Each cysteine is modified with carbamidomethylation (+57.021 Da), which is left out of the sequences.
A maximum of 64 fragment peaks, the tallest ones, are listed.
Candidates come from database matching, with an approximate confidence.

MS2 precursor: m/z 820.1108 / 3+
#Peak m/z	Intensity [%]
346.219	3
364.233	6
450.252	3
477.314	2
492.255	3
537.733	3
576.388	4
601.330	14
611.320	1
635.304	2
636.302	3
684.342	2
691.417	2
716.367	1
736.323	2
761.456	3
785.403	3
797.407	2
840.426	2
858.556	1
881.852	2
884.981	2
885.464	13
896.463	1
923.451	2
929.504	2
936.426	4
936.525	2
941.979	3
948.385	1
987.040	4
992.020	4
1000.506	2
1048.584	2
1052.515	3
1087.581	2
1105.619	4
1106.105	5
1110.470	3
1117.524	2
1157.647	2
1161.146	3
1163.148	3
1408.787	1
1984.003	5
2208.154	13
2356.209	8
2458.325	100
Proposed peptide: HLILVDPWGFPLRPTDPSEIR - strong, 90%
PTMs: none
Elemental formula: C115H176N30O30
Bonds covered: 8 of 20
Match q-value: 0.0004
Protein: (Lyso)-N-acylphosphatidylethanolamine lipase (Abhd4, Q8VD66)
Protein positions: 165-185
Taxon: Mus musculus
Stretches of unproven order: P7-T15, P17-R21
Peak assignments:
m/z 601.33: y5
m/z 716.37: y6
m/z 941.98: y16^2+
m/z 2208.15: y19
m/z 1161.15: y20^2+
m/z 364.23: b3
m/z 477.31: b4
m/z 576.39: b5
m/z 691.42: b6
m/z 929.50: b16^2+
m/z 896.46: y8-H2O
m/z 346.22: b3-H2O
m/z 2458.33: precursor

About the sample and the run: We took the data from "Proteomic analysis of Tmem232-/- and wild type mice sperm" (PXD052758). The sample under study is from Mus musculus. Sample details: material: sperm from caudal epididymis; time: 8 weeks old; multiplexed genotypes: Tmem232 knockout and wild type. Proteolytic enzyme: trypsin. Note that the instrument was timsTOF Pro. The peak lists were processed by MaxQuant, which moves fragments of known charge to their 1+ m/z.